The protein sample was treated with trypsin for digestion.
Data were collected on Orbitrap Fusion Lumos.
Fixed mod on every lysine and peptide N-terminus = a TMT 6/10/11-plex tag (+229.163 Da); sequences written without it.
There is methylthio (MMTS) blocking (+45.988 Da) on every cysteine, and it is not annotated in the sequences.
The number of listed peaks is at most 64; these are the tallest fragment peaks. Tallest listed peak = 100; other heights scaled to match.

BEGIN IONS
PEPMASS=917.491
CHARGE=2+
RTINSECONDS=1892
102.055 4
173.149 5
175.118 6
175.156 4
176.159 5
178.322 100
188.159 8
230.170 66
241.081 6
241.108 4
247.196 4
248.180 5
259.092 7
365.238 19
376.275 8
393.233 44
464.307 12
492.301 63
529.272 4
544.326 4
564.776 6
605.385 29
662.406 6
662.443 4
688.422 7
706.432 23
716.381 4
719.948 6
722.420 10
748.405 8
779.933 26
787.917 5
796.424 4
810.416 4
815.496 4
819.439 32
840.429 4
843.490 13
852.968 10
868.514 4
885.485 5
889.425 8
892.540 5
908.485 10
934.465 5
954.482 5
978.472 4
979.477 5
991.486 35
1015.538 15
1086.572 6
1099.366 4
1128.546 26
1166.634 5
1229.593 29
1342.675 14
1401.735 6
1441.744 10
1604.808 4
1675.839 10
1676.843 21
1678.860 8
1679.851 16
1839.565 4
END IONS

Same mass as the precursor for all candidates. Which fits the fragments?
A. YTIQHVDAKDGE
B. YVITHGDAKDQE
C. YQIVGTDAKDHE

YVITHGDAKDQE, candidate B. Matching b and y ions: 4 for A, 18 for B and 2 for C.

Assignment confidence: almost certain
Matched peaks: tag ion 230.170, b_2 492.301, b_1 393.233, y_7 991.486, y_5 819.439, b_3 605.385, y_9 1229.593, y_8 1128.546, b_10++ 779.933, b_4 706.432, a_1 365.238, b_7 1015.538, y_10 1342.675, b_5 843.490, a_2 464.307, y_11 1441.744, b_9++ 722.420, precursor-H2O++ 908.485, y_4 748.405, b_4-H2O 688.422, y_2-NH3 259.092, b_8 1086.572, y_8++ 564.776, y_6 934.465, imm E 102.055, int(DAK) 544.326, a_5 815.496